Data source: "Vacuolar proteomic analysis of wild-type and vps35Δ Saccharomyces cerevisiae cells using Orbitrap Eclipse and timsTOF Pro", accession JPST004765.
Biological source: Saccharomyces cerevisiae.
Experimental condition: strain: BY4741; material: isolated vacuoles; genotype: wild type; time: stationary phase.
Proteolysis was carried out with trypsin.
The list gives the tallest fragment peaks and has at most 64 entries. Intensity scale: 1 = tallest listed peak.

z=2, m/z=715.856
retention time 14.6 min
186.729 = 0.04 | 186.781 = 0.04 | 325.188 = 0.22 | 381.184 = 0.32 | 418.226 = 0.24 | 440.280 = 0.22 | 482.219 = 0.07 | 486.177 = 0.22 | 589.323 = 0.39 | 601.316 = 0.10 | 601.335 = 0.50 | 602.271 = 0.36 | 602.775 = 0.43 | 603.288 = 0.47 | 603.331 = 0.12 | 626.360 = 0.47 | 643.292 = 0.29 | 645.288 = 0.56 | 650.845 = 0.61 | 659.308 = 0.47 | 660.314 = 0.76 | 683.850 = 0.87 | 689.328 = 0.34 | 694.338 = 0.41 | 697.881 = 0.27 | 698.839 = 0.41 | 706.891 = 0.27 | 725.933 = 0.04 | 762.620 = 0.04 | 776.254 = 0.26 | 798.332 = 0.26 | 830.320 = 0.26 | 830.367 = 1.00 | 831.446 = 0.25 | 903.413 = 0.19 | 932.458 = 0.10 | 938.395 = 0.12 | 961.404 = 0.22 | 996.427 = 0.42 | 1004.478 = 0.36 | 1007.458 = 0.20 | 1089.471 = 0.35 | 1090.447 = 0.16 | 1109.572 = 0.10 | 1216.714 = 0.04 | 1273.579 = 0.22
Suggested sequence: LPLNYANYTSM[+15.9949]K (confidence 90%)
PTMs: oxidation on M11
Elemental formula: C64H99N15O20S
Bond coverage: 5 of 11
Protein: Guanine nucleotide-exchange factor SEC12 (SEC12, P11655)
Location: 338-349
Order not fixed by the main ion series: P2-Y5, A6-N7, S10-K12
Peaks accounted for:
- 830.367: y7
- 683.850: precursor-CH4SO++
- 645.288: y5
- 601.335: b5
- 659.308: y11++
- 602.775: y10-NH3++ 13C
- 602.271: y10-NH3++
- 1089.471: y9-H2O
- 381.184: y3
- 418.226: y4-CH4SO
- 1090.447: y9-NH3
- 932.458: b8-NH3
- 482.219: y4